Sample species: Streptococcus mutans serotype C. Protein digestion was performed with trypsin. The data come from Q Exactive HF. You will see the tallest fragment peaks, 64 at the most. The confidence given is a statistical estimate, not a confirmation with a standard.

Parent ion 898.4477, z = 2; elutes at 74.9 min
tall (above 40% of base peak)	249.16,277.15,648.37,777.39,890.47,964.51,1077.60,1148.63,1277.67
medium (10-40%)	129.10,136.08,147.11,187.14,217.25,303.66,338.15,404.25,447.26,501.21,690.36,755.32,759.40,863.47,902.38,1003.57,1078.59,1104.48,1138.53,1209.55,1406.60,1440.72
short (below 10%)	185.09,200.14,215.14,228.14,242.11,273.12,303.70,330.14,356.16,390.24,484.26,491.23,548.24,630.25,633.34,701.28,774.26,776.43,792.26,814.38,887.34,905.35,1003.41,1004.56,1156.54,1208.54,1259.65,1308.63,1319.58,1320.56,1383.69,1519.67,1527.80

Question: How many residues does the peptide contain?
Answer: Its length is 18 residues.

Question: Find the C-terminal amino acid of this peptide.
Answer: Residue: lysine (K).

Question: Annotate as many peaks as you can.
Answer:
- 129.10: y1-H2O
- 136.08: imm Y
- 147.11: y1
- 185.09: int. PS
- 187.14: int. IT-CO
- 215.14: int. IT
- 242.11: int. GPS
- 338.15: b5-H2O
- 356.16: b5
- 404.25: y4
- 501.21: b6-H2O
- 548.24: int. PSYEA
- 630.25: b7-H2O
- 648.37: y6
- 701.28: b8-H2O
- 759.40: y7-NH3
- 776.43: y7
- 814.38: b9-H2O
- 863.47: y8
- 964.51: y9
- 1077.60: y10
- 1148.63: y11
- 1259.65: y12-H2O
- 1277.67: y12
- 1440.72: y13
- 1519.67: b16-NH3

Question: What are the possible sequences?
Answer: GGGPSYEAITSQPFGSIK
Confidence in the match: 99%

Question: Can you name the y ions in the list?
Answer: y1, y4, y6, y7, y8, y9, y10, y11, y12 and y13.